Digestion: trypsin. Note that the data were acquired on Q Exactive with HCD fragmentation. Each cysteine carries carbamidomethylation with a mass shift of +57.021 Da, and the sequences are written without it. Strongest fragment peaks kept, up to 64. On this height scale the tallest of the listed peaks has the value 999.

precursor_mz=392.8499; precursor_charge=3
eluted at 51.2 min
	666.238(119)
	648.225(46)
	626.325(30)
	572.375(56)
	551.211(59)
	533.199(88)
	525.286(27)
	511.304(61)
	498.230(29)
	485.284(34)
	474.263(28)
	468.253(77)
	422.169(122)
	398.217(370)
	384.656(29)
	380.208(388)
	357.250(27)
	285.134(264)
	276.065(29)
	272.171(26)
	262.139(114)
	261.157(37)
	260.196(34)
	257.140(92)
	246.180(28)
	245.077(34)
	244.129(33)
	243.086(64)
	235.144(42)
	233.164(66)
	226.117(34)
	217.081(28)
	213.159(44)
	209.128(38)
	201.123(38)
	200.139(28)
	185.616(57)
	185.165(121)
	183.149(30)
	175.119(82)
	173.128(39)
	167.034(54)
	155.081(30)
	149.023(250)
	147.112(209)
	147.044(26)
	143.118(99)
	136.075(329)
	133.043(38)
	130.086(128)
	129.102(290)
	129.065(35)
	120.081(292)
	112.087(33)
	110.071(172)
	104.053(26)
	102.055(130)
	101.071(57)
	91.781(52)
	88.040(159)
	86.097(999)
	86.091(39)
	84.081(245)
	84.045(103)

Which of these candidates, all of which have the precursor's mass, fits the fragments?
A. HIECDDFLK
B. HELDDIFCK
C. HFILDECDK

Answer: C
Looking at matched b and y ions, we get 2 for A, 1 for B and 9 for C.

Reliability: secure, 99%
Fragment assignments:
E-H2O immonium: 84.045
K-NH3 immonium: 84.081
L/I immonium: 86.097
D immonium: 88.040
E immonium: 102.055
H immonium: 110.071
F immonium: 120.081
y1-H2O: 129.102
y1-NH3: 130.086
C(cam) immonium: 133.043
y1: 147.112
internal DE-CO: 217.081
internal FI-CO: 233.164
y2-H2O: 244.129
internal DE: 245.077
a2: 257.140
internal FI: 261.157
y2: 262.139
internal CD: 276.065
b2: 285.134
b3-H2O: 380.208
b3: 398.217
y3: 422.169
b4: 511.304
y4-H2O: 533.199
y4: 551.211
b5: 626.325
y5-H2O: 648.225
y5: 666.238